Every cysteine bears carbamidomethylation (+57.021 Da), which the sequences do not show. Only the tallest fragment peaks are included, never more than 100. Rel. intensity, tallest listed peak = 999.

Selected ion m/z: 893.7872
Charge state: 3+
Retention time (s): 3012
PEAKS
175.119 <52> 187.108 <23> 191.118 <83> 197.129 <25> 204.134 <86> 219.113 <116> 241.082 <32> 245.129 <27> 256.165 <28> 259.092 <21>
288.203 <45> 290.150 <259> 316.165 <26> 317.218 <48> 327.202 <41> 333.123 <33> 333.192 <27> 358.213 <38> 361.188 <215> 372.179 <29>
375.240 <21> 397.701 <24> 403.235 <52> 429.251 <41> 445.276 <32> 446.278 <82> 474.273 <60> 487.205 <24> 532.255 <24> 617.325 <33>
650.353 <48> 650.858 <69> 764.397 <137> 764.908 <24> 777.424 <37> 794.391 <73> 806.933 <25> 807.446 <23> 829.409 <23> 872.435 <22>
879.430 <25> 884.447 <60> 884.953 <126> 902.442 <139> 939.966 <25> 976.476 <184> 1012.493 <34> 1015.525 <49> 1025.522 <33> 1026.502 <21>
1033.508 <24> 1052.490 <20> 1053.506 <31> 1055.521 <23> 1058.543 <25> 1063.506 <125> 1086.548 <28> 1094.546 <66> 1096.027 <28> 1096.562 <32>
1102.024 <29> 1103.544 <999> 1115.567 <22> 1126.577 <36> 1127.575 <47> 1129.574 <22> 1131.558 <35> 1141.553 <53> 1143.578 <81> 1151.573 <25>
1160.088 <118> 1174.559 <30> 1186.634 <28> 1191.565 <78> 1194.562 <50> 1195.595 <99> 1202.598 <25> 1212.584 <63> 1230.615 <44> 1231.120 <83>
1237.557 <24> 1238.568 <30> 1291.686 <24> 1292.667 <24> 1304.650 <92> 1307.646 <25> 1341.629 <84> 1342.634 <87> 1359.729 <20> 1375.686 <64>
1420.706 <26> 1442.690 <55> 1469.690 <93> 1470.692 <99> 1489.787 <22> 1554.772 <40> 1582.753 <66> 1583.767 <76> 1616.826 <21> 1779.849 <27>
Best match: AFAALPSSRPVYDIQSPDFAEELR (confidence 0.99)
Formula: C121H183N31O38; Calculated monoisotopic mass: 2678.3340 Da; Precursor error: +2.1 ppm; Cleavages seen: 14 of 23; Protein match: Protein scribble homolog (SCRIB, Q14160); Protein positions: 1576-1599; Organism: Homo sapiens; Measured neutral mass: 2678.340 Da; Order taken from the database: A1-F2, P6-V11, Y12-D13, A20-E22
Assigned peaks: 175.12 y1, 288.20 y2, 617.33 y5, 764.40 y6, 879.43 y7, 976.48 y8, 1063.51 y9, 532.26 y9^2, 1191.57 y10, 1304.65 y11, 1582.75 y13, 1103.54 y19^2, 1160.09 y20^2, 1195.60 y21^2, 1231.12 y22^2, 219.11 b2, 290.15 b3, 361.19 b4, 474.27 b5, 1375.69 b13, 1616.83 b15, 1094.55 y19-18^2, 1151.57 y20-17^2, 1058.54 b20-18^2, 191.12 a2, 333.19 a4, 446.28 a5, 197.13 internal-PV, 241.08 internal-EE-18, 256.17 internal-AAL, 259.09 internal-EE, 372.18 internal-EEL, 403.24 internal-FAAL, 1583.77 y13+i

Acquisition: The origin of the sample is Homo sapiens. Experimental condition: strain: HEK-293T; material: cells; genotype: Flag-CDK4 overexpression; treatment: anti-Flag immunoprecipitation; time: 48 h after transfection; extract: Flag M2-agarose pull-down, SDS-PAGE. The protease used was trypsin. Tandem mass spectra were obtained on Orbitrap Fusion Lumos by means of HCD fragmentation.